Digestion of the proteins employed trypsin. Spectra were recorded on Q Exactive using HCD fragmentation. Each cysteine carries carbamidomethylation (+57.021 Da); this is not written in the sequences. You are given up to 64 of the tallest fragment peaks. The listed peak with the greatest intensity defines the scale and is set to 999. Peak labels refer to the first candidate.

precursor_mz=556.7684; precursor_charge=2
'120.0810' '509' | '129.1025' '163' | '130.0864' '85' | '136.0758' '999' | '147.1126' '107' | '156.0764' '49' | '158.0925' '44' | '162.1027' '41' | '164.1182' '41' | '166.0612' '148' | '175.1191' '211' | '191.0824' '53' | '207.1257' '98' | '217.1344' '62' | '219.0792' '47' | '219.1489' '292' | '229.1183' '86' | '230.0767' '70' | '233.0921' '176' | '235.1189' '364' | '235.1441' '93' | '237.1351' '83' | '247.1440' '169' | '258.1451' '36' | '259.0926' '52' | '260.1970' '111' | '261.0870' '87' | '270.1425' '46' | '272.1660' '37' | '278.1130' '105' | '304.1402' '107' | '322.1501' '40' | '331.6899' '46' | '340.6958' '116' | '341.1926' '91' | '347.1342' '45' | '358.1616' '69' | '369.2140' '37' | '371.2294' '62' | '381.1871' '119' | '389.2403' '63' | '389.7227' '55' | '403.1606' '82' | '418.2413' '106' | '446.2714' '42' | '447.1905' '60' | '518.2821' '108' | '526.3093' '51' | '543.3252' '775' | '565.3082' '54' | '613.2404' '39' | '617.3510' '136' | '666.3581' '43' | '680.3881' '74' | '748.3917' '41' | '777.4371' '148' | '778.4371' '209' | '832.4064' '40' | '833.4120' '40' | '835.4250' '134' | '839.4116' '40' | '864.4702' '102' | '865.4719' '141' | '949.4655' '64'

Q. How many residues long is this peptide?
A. Peptide length = 9 residues.

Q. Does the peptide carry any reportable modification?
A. No, none.

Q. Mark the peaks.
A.
m/z 136.08: immonium Y
m/z 129.10: y(1)-H2O
m/z 617.35: y(5)
m/z 835.43: y(7)
m/z 260.20: y(2)
m/z 518.28: y(4)
m/z 147.11: y(1)
m/z 278.11: b(2)
m/z 261.09: b(2)-NH3
m/z 130.09: y(1)-NH3
m/z 358.16: int VEE
m/z 949.47: y(8)
m/z 389.24: y(3)
m/z 371.23: y(3)-H2O
m/z 447.19: int SMVE
m/z 347.13: b(3)-H2O
m/z 748.39: y(6)

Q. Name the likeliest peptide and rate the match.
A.
  YNSMVEELK 0.99